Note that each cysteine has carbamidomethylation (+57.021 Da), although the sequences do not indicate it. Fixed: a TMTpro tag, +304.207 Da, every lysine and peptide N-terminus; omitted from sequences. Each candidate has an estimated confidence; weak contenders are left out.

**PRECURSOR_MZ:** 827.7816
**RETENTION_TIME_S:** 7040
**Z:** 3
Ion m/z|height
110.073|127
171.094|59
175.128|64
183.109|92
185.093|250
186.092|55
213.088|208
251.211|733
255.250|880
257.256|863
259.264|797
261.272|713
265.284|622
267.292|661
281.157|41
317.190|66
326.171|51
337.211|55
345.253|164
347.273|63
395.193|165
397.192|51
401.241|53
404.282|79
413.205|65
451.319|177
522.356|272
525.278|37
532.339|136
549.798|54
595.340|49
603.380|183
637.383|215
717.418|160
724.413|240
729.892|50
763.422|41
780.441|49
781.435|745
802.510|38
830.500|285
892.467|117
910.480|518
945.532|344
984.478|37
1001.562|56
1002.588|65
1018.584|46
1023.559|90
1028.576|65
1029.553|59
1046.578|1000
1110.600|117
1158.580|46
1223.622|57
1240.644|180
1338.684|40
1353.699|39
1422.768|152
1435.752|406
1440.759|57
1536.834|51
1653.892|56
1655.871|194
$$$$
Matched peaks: y1+ 451.319 | y2+ 522.356 | y3+ 637.383 | y4+ 724.413 | y5+ 781.435 | y6+ 910.480 | y7+ 1023.559 | y8+ 1110.600 | y11+ 1435.752 | b1+ 404.282 | b2+ 532.339 | b3+ 603.380 | b4+ 717.418 | b5+ 830.500 | b6+ 945.532 | b7+ 1046.578 | y5-H2O+ 763.422 | y6-H2O+ 892.467 | b7-H2O+ 1028.576 | b7-NH3+ 1029.553 | b9-H2O+ 1240.644 | b11-H2O+ 1440.759 | a5+ 802.510 | a7+ 1018.584 | internal-PD-CO 185.093 | internal-PD 213.088 | internal-PDI 326.171 | internal-PDIS 413.205
First choice: VQANLDTPDISIEGSDAK
Chance of being right: 0.99
Molecular formula: C94[13C]14H179N23[15N]4O38; Calculated mass: 2480.3255 Da; Precursor mass error: -1.0 ppm; Neutral mass: 2480.323 Da

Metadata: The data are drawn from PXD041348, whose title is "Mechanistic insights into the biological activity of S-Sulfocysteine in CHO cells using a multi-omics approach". The sample was obtained from Cricetulus griseus. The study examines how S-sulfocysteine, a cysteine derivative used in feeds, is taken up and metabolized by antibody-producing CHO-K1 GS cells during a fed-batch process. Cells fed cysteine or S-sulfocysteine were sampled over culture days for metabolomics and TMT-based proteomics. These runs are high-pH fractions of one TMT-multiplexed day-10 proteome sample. Conditions of this sample: run type: fraction series; strain: CHO-K1 GS; material: cells; extract: tryptic peptides, high pH reversed-phase fraction; fraction: fraction 2. For digestion, trypsin was used. Mass spectrometer used: timsTOF Pro.